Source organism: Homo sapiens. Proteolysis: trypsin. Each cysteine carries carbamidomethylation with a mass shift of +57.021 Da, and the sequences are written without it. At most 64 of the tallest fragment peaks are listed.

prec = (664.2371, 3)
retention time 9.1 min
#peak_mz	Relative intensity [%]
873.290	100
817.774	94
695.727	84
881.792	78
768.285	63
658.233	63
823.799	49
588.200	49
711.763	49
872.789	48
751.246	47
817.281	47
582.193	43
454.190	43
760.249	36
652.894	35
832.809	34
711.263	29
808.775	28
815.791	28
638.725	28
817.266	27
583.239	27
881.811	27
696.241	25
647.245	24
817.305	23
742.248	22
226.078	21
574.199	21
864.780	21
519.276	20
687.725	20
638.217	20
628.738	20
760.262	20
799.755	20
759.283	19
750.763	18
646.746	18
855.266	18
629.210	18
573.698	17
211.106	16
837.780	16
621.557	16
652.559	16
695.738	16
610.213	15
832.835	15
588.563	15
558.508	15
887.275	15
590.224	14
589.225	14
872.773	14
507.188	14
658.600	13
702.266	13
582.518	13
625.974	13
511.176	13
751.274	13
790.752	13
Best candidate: EVENEDEDDDDS(+79.97)DKEK, probability 90%
Modified residues: phosphorylation on S12
Precursor error: +2.3 ppm
Share of listed intensity explained: 53%
Bonds covered: 7 of 15
Measured neutral mass: 1989.689 Da
Interpreted peaks: 519.28 is y4 | 573.70 is y9 2+ | 638.22 is y10 2+ | 695.73 is y11 2+ | 760.25 is y12 2+ | 817.27 is y13 2+ | 881.79 is y14 2+ | 588.20 is y14 3+ | 589.23 is y10-H3PO4 2+ | 629.21 is y10-H2O 2+ | 646.75 is y11-H3PO4 2+ | 711.26 is y12-H3PO4 2+ | 751.25 is y12-H2O 2+ | 768.29 is y13-H3PO4 2+ | 832.81 is y14-H3PO4 2+ | 872.79 is y14-H2O 2+ | 211.11 is b2-H2O | 454.19 is b4-H2O | 583.24 is b5-H2O | 658.23 is precursor-H2O 3+ | 574.20 is y9 2+ iso1 | 638.73 is y10 2+ iso1 | 647.25 is y11-H3PO4 2+ iso1 | 711.76 is y12-H3PO4 2+ iso1 | 873.29 is y14-H2O 2+ iso1